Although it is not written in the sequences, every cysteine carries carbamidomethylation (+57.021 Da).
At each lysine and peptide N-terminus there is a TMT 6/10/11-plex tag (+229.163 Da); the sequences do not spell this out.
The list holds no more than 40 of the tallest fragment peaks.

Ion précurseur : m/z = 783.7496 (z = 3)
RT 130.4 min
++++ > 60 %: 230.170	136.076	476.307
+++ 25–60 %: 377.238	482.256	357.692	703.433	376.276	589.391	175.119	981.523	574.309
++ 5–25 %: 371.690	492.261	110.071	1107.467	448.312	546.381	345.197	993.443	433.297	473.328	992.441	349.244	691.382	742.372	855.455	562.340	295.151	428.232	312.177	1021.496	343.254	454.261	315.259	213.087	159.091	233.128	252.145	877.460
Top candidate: DHPYIQYNVLWEEGK, 99%
PTMs: only the fixed ones; Elemental formula: C104[13C]8H163N23[15N]2O30; Calculated mass: 2348.2207 Da; Mass error: +2.7 ppm; Cleavages seen: 10 of 14; Protein: Symplekin (SYMPK, A0A0B8RS80); Protein's organism: Sus scrofa; Precursor neutral mass: 2348.227 Da; Order not fixed by the main ion series: P3-Y4, Y7-L10
Fragment annotation:
110.07	imm H
136.08	imm Y
159.09	imm W
230.17	intact tag
345.20	b1
371.69	b4++
376.28	y1
428.23	b5++
433.30	y2
454.26	a2
482.26	b2
492.26	b6++
562.34	y3
691.38	y4
742.37	b4
855.46	b5
877.46	y5

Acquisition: Species sampled: Sus scrofa domesticus. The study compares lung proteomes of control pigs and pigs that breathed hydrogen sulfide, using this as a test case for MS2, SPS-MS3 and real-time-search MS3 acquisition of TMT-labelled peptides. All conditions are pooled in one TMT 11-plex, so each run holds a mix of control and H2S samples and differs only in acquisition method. Recorded for this sample: material: lung tissue; tmt mix: control and hydrogen sulfide inhalation lung samples; fraction: fraction 4. The protease used was trypsin. Instrument: Orbitrap Fusion Lumos; fragmentation: HCD.